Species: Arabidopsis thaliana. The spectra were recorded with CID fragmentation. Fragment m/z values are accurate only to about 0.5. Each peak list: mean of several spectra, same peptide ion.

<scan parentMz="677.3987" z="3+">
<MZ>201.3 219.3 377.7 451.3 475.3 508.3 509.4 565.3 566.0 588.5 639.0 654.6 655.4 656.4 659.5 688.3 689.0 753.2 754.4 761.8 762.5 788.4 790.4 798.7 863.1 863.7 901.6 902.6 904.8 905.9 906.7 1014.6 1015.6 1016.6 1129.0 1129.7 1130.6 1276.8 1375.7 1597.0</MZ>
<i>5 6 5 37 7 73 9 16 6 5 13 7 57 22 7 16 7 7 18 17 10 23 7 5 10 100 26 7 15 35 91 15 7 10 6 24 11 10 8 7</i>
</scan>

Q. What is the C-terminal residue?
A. Lysine [K].

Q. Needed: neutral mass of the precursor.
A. 2029.174 Da, found by subtracting 1.00728 from the m/z and multiplying the difference by 3.

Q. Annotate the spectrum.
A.
* 451.3 = y1
* 508.3 = y2
* 655.4 = y3
* 754.4 = y4
* 377.7 = y4²⁺
* 1016.6 = y6
* 475.3 = b2
* 588.5 = b3
* 659.5 = b4
* 788.4 = b5
* 1014.6 = b7
* 1276.8 = b9
* 639.0 = b9²⁺
* 1375.7 = b10
* 688.3 = b10²⁺
* 761.8 = b11²⁺
* 790.4 = b12²⁺
* 753.2 = b11-H2O²⁺
* 565.3 = y7²⁺ or b8²⁺
* 901.6 = b6 or y5
* 1129.7 = y7 or b8
* 509.4 = y2 isotope
* 656.4 = y3 isotope
* 1015.6 = b7 isotope

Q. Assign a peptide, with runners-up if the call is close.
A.
1) (itraq8)-GILAEILDFVM(ox)GK(itraq8) (very strong, 99%)

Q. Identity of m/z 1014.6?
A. It is b7 at m/z 1014.6: the first 7 residues (GILAEIL), charge 1+.

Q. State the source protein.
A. Protein LUTEIN DEFICIENT 5, chloroplastic (CYP97A3, Q93VK5), residues 175 to 187.

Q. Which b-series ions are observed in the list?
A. b2, b3, b4, b5, b7, b9, b10, b11 and b12.

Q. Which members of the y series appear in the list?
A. y1, y2, y3, y4 and y6.